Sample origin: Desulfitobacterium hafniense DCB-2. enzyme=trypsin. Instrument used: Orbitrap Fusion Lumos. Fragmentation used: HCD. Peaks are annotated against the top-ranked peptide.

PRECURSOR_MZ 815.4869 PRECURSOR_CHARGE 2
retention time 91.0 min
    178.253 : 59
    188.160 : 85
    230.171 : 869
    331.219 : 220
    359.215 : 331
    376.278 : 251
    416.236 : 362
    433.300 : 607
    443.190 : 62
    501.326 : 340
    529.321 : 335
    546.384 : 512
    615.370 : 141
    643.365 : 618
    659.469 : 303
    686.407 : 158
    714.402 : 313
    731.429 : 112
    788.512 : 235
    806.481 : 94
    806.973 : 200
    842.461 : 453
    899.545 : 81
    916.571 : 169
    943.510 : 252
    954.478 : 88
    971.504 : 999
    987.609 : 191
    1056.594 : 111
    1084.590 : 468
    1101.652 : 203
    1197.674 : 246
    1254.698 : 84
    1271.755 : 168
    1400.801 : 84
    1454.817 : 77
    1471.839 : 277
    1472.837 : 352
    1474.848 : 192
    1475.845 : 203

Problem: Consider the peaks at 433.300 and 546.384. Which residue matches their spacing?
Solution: A residue mass of 113.084, that of leucine or isoleucine (L/I), matches the observed gap of 113.084.

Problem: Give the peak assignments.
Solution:
| m/z | ion |
|---|---|
| 971.504 | b7 |
| 230.171 | whole tag |
| 643.365 | b4 |
| 433.300 | y2 |
| 546.384 | y3 |
| 1084.590 | b8 |
| 842.461 | b6 |
| 416.236 | b2 |
| 501.326 | a3 |
| 529.321 | b3 |
| 359.215 | b1 |
| 714.402 | b5 |
| 659.469 | y4 |
| 943.510 | a7 |
| 376.278 | y1 |
| 1197.674 | b9 |
| 788.512 | y5 |
| 331.219 | a1 |
| 1101.652 | y8 |
| 806.973 | p-NH3^2+ |
| 987.609 | y7 |
| 916.571 | y6 |
| 1271.755 | y10 |
| 686.407 | a5 |
| 615.370 | a4 |
| 1056.594 | a8 |
| 806.481 | p-H2O^2+ |
| 954.478 | b7-NH3 |
| 1254.698 | b10 |
| 899.545 | y6-NH3 |
| 443.190 | internal NAQE |

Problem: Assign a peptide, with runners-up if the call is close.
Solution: [TMT6plex]-EGLNAQEILGK[TMT6plex] (confidence 99%)

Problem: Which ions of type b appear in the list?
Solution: b1, b2, b3, b4, b5, b6, b7, b8, b9 and b10.

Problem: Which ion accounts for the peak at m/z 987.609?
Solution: The ion observed at m/z 987.609 is y7. It represents the last 7 residues (AQEILGK), charge 1+.